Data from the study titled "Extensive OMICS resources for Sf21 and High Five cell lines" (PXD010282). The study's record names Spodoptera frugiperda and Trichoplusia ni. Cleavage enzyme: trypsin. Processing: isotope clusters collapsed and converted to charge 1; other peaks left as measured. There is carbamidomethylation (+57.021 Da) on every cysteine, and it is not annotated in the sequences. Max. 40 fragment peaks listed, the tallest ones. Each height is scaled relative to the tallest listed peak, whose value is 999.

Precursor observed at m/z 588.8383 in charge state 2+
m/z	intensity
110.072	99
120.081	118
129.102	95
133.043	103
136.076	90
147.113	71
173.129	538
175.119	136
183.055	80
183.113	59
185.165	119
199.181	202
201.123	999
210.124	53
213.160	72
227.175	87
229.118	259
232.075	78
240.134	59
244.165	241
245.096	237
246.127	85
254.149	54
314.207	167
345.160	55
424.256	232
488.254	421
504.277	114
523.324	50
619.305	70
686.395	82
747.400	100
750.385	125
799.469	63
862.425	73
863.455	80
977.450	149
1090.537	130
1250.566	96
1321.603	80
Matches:
- SIIIYVPM[Oxidation]PK | very strong
Modifications: oxidation on M8 | Molecular formula: C56H93N11O14S | Monoisotopic mass: 1175.6624 Da | Error: -0.3 ppm | Cleavages seen: 6 of 9 | Protein: Small ribosomal subunit protein eS7 (RpS7, Q962S0) | Protein positions: 55-64 | Neutral mass: 1175.662 Da | Residues whose order the peaks leave open: S1-I2, Y5-V6, P7-M8
Fragment ions:
110.072	99	?
120.081	118	?
129.102	95	y1-H2O
133.043	103	?
136.076	90	Y immonium
147.113	71	y1
173.129	538	a2
175.119	136	?
183.055	80	?
183.113	59	b2-H2O
185.165	119	?
199.181	202	internal II-CO
201.123	999	b2
210.124	53	?
213.160	72	?
227.175	87	internal II
229.118	259	?
232.075	78	?
240.134	59	?
244.165	241	y2
245.096	237	internal PM[Oxidation]
246.127	85	?
254.149	54	?
314.207	167	b3
345.160	55	?
424.256	232	y4-CH4SO
488.254	421	y4
504.277	114	?
523.324	50	y5-CH4SO
619.305	70	?
686.395	82	?
747.400	100	?
750.385	125	y6
799.469	63	y7-CH4SO
862.425	73	?
863.455	80	?
977.450	149	?
1090.537	130	?
1250.566	96	?
1321.603	80	?